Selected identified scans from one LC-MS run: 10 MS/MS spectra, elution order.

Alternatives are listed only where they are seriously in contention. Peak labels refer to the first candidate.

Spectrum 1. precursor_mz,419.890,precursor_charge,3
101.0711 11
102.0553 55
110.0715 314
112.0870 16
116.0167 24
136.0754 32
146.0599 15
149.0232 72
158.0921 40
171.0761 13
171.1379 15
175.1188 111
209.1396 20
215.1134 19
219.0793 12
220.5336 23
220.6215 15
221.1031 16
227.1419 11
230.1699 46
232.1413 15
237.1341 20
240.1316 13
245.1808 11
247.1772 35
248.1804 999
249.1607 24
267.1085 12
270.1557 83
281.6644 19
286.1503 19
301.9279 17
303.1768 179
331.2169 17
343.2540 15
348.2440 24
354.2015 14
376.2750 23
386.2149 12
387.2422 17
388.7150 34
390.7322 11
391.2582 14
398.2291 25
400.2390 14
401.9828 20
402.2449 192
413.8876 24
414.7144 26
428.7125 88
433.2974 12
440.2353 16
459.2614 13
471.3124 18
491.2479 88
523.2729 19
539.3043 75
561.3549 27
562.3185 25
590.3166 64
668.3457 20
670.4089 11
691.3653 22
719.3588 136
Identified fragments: 175.1188 = y1, 232.1413 = y2, 303.1768 = y3, 402.2449 = y4, 539.3043 = y5, 270.1557 = y5 2+, 668.3457 = y6, 331.2169 = b1, 491.2479 = b2, 590.3166 = b3, 719.3588 = b4, 428.7125 = b5 2+, 158.0921 = y1-NH3, 215.1134 = y2-NH3, 286.1503 = y3-NH3, 562.3185 = a3, 691.3653 = a4, 413.8876 = p-H2O 3+, 209.1396 = internal-HV-CO, 237.1341 = internal-HV, 267.1085 = internal-EH, 102.0553 = imm. E, 110.0715 = imm. H, 112.0870 = imm. R-NH3, 230.1699 = intact tag
Leading candidate: [TMT6plex]-TC[Carbamidomethyl]VEHVAGR (99%)
Modified residues: a TMT 6/10/11-plex tag on the N-terminus and carbamidomethylation on C2
Molecular formula: C49[13C]4H89N16[15N]O16S
Backbone bonds with an ion: 8 of 8
Order not shown by the fragments: none

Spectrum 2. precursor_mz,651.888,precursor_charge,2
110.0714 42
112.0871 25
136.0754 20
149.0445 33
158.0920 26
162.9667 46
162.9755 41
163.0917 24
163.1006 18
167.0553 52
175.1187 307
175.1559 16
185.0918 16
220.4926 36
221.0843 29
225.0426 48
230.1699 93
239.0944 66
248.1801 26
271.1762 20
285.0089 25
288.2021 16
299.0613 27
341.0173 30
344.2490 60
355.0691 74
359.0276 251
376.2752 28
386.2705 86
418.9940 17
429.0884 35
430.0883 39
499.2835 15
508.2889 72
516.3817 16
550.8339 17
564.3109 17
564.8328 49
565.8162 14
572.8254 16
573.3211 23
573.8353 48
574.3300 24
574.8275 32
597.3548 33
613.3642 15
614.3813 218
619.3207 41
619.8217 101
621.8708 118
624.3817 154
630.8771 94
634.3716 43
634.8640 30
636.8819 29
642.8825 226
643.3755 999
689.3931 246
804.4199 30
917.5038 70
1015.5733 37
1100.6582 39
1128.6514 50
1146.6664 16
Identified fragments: 175.1187 = y1, 288.2021 = y2, 689.3931 = y6, 804.4199 = y7, 917.5038 = y8, 386.2705 = b1, 614.3813 = b3, 1015.5733 = b7, 508.2889 = b7 2+, 1128.6514 = b8, 564.8328 = b8 2+, 158.0920 = y1-NH3, 271.1762 = y2-NH3, 597.3548 = b3-NH3, 499.2835 = b7-H2O 2+, 1100.6582 = a8, 642.8825 = p-H2O 2+, 643.3755 = p-NH3 2+, 112.0871 = imm. R-NH3, 230.1699 = intact tag
Leading candidate: [TMT6plex]-RLDSVSQIR (98%)
Modified residues: a TMT 6/10/11-plex tag on the N-terminus
Molecular formula: C52[13C]4H100N17[15N]O17
Backbone bonds with an ion: 5 of 8
Order not shown by the fragments: S4-Q7

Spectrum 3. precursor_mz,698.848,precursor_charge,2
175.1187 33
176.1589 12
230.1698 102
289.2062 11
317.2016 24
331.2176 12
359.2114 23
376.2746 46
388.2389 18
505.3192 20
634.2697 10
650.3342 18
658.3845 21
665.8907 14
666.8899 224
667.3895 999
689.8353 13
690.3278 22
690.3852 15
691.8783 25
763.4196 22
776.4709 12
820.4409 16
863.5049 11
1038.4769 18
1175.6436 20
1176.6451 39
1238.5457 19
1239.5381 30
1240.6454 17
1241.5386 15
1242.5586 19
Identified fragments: 175.1187 = y1, 634.2697 = y5, 1038.4769 = y9, 359.2114 = b1, 650.3342 = b4, 763.4196 = b5, 820.4409 = b6, 331.2176 = a1, 388.2389 = a2, 689.8353 = p-H2O 2+, 690.3278 = p-NH3 2+, 230.1698 = intact tag
Leading candidate: [TMT6plex]-EGSFLGC[Carbamidomethyl]NQR (90%)
Modified residues: a TMT 6/10/11-plex tag on the N-terminus and carbamidomethylation on C7
Molecular formula: C55[13C]4H94N17[15N]O19S
Backbone bonds with an ion: 5 of 9
Order not shown by the fragments: G2-F4, C7-Q9

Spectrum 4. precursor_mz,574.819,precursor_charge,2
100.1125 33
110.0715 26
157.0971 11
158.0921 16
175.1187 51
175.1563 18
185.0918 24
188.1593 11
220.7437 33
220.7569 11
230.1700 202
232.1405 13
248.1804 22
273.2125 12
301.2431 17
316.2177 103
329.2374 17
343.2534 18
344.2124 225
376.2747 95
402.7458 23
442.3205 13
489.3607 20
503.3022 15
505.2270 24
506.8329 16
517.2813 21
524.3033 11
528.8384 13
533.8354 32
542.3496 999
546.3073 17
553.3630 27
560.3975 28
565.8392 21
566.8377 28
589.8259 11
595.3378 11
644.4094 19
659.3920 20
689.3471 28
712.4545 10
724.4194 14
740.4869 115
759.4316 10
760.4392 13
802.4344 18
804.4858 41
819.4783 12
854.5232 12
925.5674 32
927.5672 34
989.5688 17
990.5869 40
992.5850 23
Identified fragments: 175.1187 = y1, 644.4094 = y6, 759.4316 = y7, 505.2270 = b2, 689.3471 = b4, 802.4344 = b5, 158.0921 = y1-NH3, 230.1700 = intact tag
Leading candidate: [TMT6plex]-C[Carbamidomethyl]DIALTAR (90%)
Modified residues: a TMT 6/10/11-plex tag on the N-terminus and carbamidomethylation on C1
Molecular formula: C45[13C]4H86N13[15N]O15S
Backbone bonds with an ion: 5 of 7
Order not shown by the fragments: I3-A4, T6-A7

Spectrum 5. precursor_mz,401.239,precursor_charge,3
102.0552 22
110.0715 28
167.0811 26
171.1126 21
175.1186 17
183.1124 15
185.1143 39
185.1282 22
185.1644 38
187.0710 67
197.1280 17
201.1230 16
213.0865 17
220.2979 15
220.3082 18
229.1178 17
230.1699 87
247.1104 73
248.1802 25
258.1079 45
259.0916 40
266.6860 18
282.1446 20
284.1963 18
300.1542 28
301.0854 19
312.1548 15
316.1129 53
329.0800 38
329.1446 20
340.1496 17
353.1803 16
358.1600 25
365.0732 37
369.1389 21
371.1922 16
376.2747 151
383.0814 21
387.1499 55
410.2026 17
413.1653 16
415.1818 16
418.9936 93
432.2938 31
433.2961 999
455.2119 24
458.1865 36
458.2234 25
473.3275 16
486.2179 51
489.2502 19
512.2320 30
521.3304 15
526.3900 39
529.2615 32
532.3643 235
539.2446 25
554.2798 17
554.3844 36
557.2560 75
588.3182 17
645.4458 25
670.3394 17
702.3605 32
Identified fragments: 376.2747 = y1, 316.1129 = b3, 387.1499 = b4, 458.1865 = b5, 369.1389 = b4-H2O, 102.0552 = a1, 230.1699 = intact tag
Leading candidate: [Acetyl]-SADAAIAAIK[TMT6plex] (90%)
Modified residues: acetylation on the N-terminus and a TMT 6/10/11-plex tag on K10
Molecular formula: C50[13C]4H93N12[15N]O17
Backbone bonds with an ion: 4 of 9
Order not shown by the fragments: S1-D3, I6-I9

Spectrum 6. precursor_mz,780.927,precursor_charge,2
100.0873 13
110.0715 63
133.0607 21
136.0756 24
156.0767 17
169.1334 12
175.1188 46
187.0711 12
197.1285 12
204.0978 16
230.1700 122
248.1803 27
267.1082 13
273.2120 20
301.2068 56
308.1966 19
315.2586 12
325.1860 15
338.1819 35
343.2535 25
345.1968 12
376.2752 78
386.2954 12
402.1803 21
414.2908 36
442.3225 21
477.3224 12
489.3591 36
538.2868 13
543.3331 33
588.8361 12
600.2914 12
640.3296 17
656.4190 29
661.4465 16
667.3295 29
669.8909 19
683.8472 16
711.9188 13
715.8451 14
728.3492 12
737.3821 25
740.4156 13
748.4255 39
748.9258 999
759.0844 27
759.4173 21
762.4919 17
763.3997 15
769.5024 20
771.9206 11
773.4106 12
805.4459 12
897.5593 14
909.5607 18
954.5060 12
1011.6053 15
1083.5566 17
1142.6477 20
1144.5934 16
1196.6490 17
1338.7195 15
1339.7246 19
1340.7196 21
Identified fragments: 175.1188 = y1, 301.2068 = b1, 414.2908 = b2, 543.3331 = b3, 656.4190 = b4, 769.5024 = b5, 897.5593 = b6, 1011.6053 = b8, 1142.6477 = b9, 402.1803 = y3-NH3, 600.2914 = y6-CH4SO, 728.3492 = y7-CH4SO, 1083.5566 = y10-CH4SO, 1196.6490 = y11-CH4SO, 273.2120 = a1, 386.2954 = a2, 748.9258 = p-CH4SO 2+, 771.9206 = p-H2O 2+, 230.1700 = intact tag
Leading candidate: [TMT6plex]-AIELLQGGMPM[Oxidation]R (90%)
Modified residues: a TMT 6/10/11-plex tag on the N-terminus and oxidation on M11
Molecular formula: C64[13C]4H118N17[15N]O19S2
Backbone bonds with an ion: 9 of 11
Order not shown by the fragments: P10-M11

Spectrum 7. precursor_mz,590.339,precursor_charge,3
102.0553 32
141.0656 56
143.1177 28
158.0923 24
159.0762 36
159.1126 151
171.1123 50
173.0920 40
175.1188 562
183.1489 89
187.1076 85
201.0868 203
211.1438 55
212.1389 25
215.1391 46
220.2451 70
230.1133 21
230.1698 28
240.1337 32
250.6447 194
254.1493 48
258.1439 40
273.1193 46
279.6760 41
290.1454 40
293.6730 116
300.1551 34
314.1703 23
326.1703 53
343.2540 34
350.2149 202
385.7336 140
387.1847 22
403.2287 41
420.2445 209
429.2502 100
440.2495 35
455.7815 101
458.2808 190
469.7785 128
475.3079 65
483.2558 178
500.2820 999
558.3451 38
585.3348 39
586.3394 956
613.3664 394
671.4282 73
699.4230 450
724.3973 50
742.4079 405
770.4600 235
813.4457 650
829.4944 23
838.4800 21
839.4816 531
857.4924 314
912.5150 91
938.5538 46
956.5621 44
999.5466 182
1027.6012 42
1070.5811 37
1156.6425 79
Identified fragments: 175.1188 = y1, 290.1454 = y2, 403.2287 = y3, 500.2820 = y4, 250.6447 = y4 2+, 613.3664 = y5, 742.4079 = y6, 813.4457 = y7, 912.5150 = y8, 999.5466 = y9, 1070.5811 = y10, 343.2540 = b1, 458.2808 = b2, 586.3394 = b3, 699.4230 = b4, 770.4600 = b5, 857.4924 = b6, 956.5621 = b7, 1027.6012 = b8, 1156.6425 = b9, 158.0923 = y1-NH3, 273.1193 = y2-NH3, 483.2558 = y4-NH3, 724.3973 = y6-H2O, 839.4816 = b6-H2O, 938.5538 = b7-H2O, 558.3451 = a3, 671.4282 = a4, 829.4944 = a6, 141.0656 = internal-AS-H2O, 143.1177 = internal-VA-CO, 159.0762 = internal-AS, 159.1126 = internal-SV-CO, 171.1123 = internal-VA, 173.0920 = internal-AE-CO, 183.1489 = internal-IP-CO, 187.1076 = internal-SV, 201.0868 = internal-AE, 211.1438 = internal-IP, 240.1337 = internal-ASV-H2O, 258.1439 = internal-ASV, 300.1551 = internal-VAE, 314.1703 = internal-AEI, 326.1703 = internal-PID, 387.1847 = internal-SVAE, 102.0553 = imm. E, 230.1698 = intact tag
Leading candidate: [TMT6plex]-LDQLASVAEIPIDR (99%)
Modified residues: a TMT 6/10/11-plex tag on the N-terminus
Molecular formula: C75[13C]4H134N19[15N]O25
Backbone bonds with an ion: 13 of 13
Order not shown by the fragments: none

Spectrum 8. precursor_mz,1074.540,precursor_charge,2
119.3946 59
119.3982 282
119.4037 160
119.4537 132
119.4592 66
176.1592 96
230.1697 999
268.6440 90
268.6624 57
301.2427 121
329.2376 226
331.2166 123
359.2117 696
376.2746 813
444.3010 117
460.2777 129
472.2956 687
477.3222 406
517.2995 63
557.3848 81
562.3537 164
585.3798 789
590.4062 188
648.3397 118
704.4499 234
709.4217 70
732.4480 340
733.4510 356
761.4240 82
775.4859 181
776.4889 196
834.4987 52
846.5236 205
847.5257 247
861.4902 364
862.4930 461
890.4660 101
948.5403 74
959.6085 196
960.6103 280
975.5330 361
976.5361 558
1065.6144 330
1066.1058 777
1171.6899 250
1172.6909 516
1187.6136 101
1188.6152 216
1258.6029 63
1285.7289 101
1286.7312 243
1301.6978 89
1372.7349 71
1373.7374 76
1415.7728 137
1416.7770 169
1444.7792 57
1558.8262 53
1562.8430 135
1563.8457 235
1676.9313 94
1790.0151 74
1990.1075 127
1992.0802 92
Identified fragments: 376.2746 = y1, 562.3537 = y2, 709.4217 = y3, 1258.6029 = y8, 329.2376 = b1, 460.2777 = b2, 517.2995 = b3, 648.3397 = b4, 761.4240 = b5, 890.4660 = b6, 301.2427 = a1, 230.1697 = intact tag
Leading candidate: [TMT6plex]-VMGMLESC[Carbamidomethyl]SSQFWK[TMT6plex] (90%)
Modified residues: a TMT 6/10/11-plex tag on the N-terminus, carbamidomethylation on C8 and a TMT 6/10/11-plex tag on K14
Molecular formula: C89[13C]8H152N20[15N]2O26S3
Backbone bonds with an ion: 9 of 13
Order not shown by the fragments: S7-Q11
Likely co-fragmented peptide: [TMT6plex]-ELLFENPDIAANLTK[TMT6plex] (2+), giving 472.2956 = b2, 477.3222 = y2, 585.3798 = b3, 590.4062 = y3, 704.4499 = y4, 732.4480 = b4, 775.4859 = y5, 846.5236 = y6, 861.4902 = b5, 959.6085 = y7, 975.5330 = b6, 1171.6899 = y9, 1187.6136 = b8, 1285.7289 = y10

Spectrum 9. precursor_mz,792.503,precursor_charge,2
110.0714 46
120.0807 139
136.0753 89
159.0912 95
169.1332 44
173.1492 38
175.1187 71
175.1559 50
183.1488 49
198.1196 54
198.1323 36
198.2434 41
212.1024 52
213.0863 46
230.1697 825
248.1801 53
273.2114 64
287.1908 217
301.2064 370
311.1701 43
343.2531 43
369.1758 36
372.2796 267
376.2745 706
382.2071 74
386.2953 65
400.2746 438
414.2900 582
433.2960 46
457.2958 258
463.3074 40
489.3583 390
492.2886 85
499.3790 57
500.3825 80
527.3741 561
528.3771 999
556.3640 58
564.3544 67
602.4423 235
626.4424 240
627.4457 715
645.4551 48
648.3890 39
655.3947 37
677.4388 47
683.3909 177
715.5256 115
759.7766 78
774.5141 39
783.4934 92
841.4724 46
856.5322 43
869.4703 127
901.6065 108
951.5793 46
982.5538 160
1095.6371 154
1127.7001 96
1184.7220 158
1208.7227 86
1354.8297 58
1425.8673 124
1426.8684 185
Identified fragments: 376.2745 = y1, 489.3583 = y2, 602.4423 = y3, 715.5256 = y4, 901.6065 = y5, 1127.7001 = y7, 564.3544 = y7 2+, 1184.7220 = y8, 287.1908 = b1, 400.2746 = b2, 457.2958 = b3, 683.3909 = b5, 869.4703 = b6, 982.5538 = b7, 1095.6371 = b8, 1208.7227 = b9, 372.2796 = a2, 655.3947 = a5, 841.4724 = a6, 783.4934 = p-H2O 2+, 159.0912 = imm. W, 230.1697 = intact tag
Leading candidate: [TMT6plex]-GIGPEWLILK[TMT6plex] (99%)
Modified residues: a TMT 6/10/11-plex tag on the N-terminus and a TMT 6/10/11-plex tag on K10
Molecular formula: C71[13C]8H128N14[15N]2O17
Backbone bonds with an ion: 8 of 9
Order not shown by the fragments: P4-E5

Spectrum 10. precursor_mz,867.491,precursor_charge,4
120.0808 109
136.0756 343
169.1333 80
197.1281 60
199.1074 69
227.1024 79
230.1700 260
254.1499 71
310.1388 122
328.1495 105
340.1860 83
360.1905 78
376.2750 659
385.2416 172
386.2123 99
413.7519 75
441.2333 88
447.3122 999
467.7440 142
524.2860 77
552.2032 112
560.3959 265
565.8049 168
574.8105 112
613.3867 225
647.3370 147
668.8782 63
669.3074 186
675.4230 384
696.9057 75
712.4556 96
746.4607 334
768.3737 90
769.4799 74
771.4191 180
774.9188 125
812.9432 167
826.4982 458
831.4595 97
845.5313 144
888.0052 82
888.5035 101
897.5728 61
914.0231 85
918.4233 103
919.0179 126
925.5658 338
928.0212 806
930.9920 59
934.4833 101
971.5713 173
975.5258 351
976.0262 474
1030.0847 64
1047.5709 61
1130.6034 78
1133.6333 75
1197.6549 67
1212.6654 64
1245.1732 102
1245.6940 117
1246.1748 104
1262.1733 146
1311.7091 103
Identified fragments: 376.2750 = y1, 447.3122 = y2, 560.3959 = y3, 675.4230 = y4, 746.4607 = y5, 845.5313 = y6, 771.4191 = b5, 934.4833 = b6, 1047.5709 = b7, 928.0212 = b12 2+, 1197.6549 = b17 2+, 1262.1733 = b18 2+, 1311.7091 = b19 2+, 1130.6034 = b8-H2O, 919.0179 = b12-H2O 2+, 199.1074 = internal-PE-CO, 227.1024 = internal-PE, 340.1860 = internal-PEL, 669.3074 = internal-PELAEE, 136.0756 = imm. Y, 230.1700 = intact tag
Leading candidate: [TMT6plex]-EGQQVYLTYVSK[TMT6plex]PELAEEVVADIAK[TMT6plex] (99%)
Modified residues: a TMT 6/10/11-plex tag on the N-terminus, a TMT 6/10/11-plex tag on K12 and a TMT 6/10/11-plex tag on K25
Molecular formula: C149[13C]12H259N32[15N]3O48
Backbone bonds with an ion: 12 of 24
Order not shown by the fragments: E1-V5, T8-K12, P13-E17

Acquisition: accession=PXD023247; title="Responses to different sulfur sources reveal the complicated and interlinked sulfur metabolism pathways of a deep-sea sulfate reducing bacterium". This one is from Oceanidesulfovibrio marinus. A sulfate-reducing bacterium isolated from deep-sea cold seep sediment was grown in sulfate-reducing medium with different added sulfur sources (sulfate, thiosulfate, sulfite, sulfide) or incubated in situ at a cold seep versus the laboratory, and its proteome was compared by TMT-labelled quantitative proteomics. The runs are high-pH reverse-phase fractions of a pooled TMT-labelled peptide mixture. Experimental condition: run type: fraction series; strain: CS1; material: cells. Proteins were digested with trypsin. Fragmentation by HCD; spectra measured on Q Exactive Plus.